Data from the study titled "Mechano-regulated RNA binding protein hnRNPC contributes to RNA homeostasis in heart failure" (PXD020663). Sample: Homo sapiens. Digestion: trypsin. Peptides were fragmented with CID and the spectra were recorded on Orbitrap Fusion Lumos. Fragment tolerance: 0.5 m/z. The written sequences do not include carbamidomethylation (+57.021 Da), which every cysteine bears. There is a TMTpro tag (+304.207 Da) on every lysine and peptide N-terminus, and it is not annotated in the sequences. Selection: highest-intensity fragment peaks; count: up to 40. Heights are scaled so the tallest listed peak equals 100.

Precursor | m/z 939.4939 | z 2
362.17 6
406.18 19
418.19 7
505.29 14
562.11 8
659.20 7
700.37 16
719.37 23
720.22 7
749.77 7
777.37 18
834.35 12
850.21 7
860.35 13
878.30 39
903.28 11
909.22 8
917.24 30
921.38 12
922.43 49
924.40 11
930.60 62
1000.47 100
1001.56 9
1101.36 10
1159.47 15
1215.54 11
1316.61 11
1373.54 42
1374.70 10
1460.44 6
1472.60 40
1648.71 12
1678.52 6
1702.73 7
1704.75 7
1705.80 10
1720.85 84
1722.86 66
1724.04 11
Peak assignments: 418.19 (y3 +GWR); 719.37 (y6 +PGF); 903.28 (y8 +PS); 1000.47 (y9 +P); 1101.36 (y10 +T); 1215.54 (y11 +N); 1316.61 (y12 +T); 659.20 (y12++); 1373.54 (y13 +G); 1472.60 (y14 +V); 406.18 (b1 +T); 505.29 (b2 +V); 562.11 (b3 +G); 777.37 (b5 +TN); 878.30 (b6 +T); 1159.47 (b9 +PPS); 860.35 (b6-H2O); 930.60 (precursor-H2O++); 720.22 (y6 isotope); 1001.56 (y9 isotope); 1374.70 (y13 isotope)
Hits:
  TVGTNTPPSPGFGWR | 99%
Calculated mass: 1876.9756 Da | Error: -1.3 ppm | Share of listed intensity explained: 56% | Bonds covered: 9 of 14 | From protein: Tensin-1 (TNS1, Q9HBL0) | Location: 1288-1302 | Taxon: Homo sapiens | Neutral mass: 1876.973 Da | Residues whose order the peaks leave open: P8-S9, P10-F12, G13-R15